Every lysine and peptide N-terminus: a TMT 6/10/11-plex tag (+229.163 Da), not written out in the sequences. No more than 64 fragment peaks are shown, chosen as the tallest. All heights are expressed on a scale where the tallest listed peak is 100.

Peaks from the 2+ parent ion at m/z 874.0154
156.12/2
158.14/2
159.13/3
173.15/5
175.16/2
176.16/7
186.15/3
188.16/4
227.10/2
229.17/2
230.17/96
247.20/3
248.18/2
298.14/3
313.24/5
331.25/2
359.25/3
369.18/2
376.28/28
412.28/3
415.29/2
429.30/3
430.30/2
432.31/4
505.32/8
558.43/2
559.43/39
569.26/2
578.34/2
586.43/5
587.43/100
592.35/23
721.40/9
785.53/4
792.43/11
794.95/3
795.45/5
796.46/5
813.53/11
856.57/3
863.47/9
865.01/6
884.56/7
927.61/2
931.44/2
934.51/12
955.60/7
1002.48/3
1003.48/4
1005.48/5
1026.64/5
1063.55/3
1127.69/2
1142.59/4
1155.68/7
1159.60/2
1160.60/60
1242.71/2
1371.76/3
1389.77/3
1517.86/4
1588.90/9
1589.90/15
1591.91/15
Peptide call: KPEAAAESEK
Estimated probability: 0.99
Modified residues: only the fixed ones
Chemical formula: C68[13C]12H134N15[15N]3O24
Calculated mass: 1746.0132 Da
Mass error: +1.7 ppm
Bonds covered: 9 of 9
Peak assignments:
376.28,y1 +K
505.32,y2 +E
592.35,y3 +S
721.40,y4 +E
792.43,y5 +A
863.47,y6 +A
934.51,y7 +A
1063.55,y8 +E
1160.60,y9 +P
587.43,b1 +K
813.53,b3 +PE
884.56,b4 +A
955.60,b5 +A
1026.64,b6 +A
1155.68,b7 +E
578.34,b7^2
1242.71,b8 +S
1371.76,b9 +E
359.25,y1-NH3
1142.59,y9-H2O
559.43,a1
785.53,a3
856.57,a4
927.61,a5
1127.69,a7
865.01,prec-H2O^2
227.10,int PE
298.14,int PEA
369.18,int PEAA
569.26,int PEAAAE
230.17,whole tag

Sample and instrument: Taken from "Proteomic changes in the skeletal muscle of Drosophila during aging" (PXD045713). Sample: Drosophila melanogaster. Sample conditions: run type: fraction series; strain: w1118; material: thorax (skeletal muscle), male; mixed conditions: age 1 week and 8 weeks; fraction: 13. Protein digestion was performed with trypsin. Fragment spectra were generated by HCD and measured on Orbitrap Fusion.